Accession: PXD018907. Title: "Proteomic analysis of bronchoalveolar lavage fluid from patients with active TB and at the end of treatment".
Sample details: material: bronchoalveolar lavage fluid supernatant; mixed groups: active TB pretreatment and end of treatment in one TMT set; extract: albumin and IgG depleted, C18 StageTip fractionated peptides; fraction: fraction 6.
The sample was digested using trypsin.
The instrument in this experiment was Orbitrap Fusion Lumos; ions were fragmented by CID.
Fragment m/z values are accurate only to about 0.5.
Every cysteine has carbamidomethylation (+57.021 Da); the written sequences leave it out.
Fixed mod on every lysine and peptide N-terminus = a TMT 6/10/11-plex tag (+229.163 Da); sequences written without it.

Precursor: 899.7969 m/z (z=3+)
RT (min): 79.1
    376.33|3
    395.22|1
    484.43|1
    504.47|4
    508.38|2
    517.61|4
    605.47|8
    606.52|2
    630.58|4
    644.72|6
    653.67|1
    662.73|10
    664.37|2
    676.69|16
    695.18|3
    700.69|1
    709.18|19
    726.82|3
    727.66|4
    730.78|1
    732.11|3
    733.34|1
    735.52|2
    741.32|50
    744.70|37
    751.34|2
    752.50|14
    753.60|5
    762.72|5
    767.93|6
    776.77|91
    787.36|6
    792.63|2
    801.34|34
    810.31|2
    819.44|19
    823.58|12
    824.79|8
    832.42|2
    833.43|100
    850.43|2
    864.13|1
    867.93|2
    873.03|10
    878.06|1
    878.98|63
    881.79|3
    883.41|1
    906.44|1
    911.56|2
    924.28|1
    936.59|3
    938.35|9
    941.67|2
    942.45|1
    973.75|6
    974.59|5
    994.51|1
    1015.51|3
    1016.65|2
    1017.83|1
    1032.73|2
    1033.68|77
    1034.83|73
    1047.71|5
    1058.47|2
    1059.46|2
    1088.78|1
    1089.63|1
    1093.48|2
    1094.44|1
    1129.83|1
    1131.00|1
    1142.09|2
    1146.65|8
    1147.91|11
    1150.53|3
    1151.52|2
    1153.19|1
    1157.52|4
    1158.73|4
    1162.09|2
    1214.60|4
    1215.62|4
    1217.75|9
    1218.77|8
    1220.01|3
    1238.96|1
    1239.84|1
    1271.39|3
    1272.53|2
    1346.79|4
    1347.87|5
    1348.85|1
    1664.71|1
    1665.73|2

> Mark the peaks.
mz,ion
376.33,y(1)
504.47,y(2)
605.47,y(3)
606.52,y(3) isotope
676.69,b(10) 2+
741.32,b(11) 2+
752.50,y(4)
753.60,y(4) isotope
776.77,b(12) 2+
823.58,y(5)
936.59,y(6)
938.35,b(15) 2+
973.75,b(16) 2+
1033.68,y(7)
1058.47,b(7)
1146.65,y(8)
1157.52,b(8)
1214.60,b(9)
1215.62,b(9) isotope
1217.75,y(9)
1218.77,y(9) isotope
1346.79,y(10)

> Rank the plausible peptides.
GETFSCM[Oxidation]VGHEALPLAFTQK
Match confidence: 99%
Alternative assignments: none close

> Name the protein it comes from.
Immunoglobulin alpha-2 heavy chain (P0DOX2), residues 410 to 429; it is shared, with other genes numbering 1.

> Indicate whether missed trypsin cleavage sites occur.
No missed cleavages.

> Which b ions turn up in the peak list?
b7, b8, b9, b10, b11, b12, b15 and b16.